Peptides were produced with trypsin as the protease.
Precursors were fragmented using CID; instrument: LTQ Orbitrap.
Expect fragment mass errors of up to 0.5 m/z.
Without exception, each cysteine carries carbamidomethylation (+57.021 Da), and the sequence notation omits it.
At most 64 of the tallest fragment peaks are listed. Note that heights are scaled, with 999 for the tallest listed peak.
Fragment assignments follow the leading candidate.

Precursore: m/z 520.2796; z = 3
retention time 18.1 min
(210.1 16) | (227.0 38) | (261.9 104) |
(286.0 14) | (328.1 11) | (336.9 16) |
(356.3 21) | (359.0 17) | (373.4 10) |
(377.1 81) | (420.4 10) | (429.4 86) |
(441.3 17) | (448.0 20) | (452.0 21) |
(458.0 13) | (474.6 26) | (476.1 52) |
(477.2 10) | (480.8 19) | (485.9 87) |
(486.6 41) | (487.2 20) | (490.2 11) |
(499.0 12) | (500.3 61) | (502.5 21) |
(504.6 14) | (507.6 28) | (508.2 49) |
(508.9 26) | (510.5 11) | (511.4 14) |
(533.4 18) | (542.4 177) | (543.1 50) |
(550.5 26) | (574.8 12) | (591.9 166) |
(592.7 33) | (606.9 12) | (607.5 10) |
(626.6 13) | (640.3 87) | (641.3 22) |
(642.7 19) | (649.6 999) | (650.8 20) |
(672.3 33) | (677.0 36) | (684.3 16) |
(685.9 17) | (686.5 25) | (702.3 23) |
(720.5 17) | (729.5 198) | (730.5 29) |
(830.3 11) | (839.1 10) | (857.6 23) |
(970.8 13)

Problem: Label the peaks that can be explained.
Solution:
m/z 672.3: y6
m/z 857.6: y8 +KG
m/z 429.4: y8(2+)
m/z 485.9: y9(2+) +L
m/z 542.4: y10(2+) +I
m/z 591.9: y11(2+) +V
m/z 649.6: y12(2+) +D
m/z 261.9: b2 +TC
m/z 377.1: b3 +D
m/z 476.1: b4 +V
m/z 702.3: b6 +IL
m/z 640.3: y12-H2O(2+)
m/z 729.5: y13(2+) or y7
m/z 477.2: b4 M+1

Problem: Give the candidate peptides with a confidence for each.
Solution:
1) TCDVILKGPTTTPR (confidence 99%)

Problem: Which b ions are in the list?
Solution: b2, b3, b4 and b6.

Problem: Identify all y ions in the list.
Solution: y6, y8, y9, y10, y11 and y12.

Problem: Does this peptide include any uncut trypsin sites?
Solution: 1 missed: after K7.

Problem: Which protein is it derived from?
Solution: Isocitrate/isopropylmalate dehydrogenase family protein (FXB42_09105, A0A5D0WPE9, Acetobacterium wieringae), residues 107 to 120 (other genes whose proteins hold it: 1).